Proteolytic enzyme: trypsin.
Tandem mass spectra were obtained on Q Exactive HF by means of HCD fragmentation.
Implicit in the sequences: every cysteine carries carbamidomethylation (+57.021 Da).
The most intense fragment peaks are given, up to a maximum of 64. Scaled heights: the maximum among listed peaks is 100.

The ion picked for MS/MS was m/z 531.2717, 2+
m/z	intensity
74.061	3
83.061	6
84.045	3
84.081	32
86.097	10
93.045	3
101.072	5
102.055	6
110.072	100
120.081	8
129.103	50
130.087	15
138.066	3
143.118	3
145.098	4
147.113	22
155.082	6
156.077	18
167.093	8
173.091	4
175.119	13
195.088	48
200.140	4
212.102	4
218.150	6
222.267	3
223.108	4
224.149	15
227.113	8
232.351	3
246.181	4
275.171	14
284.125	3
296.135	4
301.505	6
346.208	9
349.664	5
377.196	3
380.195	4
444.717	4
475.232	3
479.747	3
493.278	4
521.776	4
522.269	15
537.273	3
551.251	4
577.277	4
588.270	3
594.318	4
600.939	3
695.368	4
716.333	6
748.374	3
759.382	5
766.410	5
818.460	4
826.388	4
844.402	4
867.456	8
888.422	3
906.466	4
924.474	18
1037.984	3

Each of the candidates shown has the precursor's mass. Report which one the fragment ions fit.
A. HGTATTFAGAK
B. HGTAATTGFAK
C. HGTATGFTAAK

A

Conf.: near certain
Fragment assignments: 74.06 (imm. T); 84.08 (imm. K-17); 110.07 (imm. H); 120.08 (imm. F); 129.10 (y1-18); 130.09 (y1-17); 145.10 (internal TA-28); 147.11 (y1); 155.08 (internal TA-18); 167.09 (a2); 173.09 (internal TA); 195.09 (b2); 200.14 (y2-18); 218.15 (y2); 275.17 (y3); 296.14 (b3); 346.21 (y4); 349.66 (b7-18(2+)); 493.28 (y5); 522.27 (precursor-18(2+)); 551.25 (b6-18); 594.32 (y6); 695.37 (y7); 716.33 (b7); 766.41 (y8); 826.39 (b9-18); 844.40 (b9); 867.46 (y9); 906.47 (y10-18); 924.47 (y10)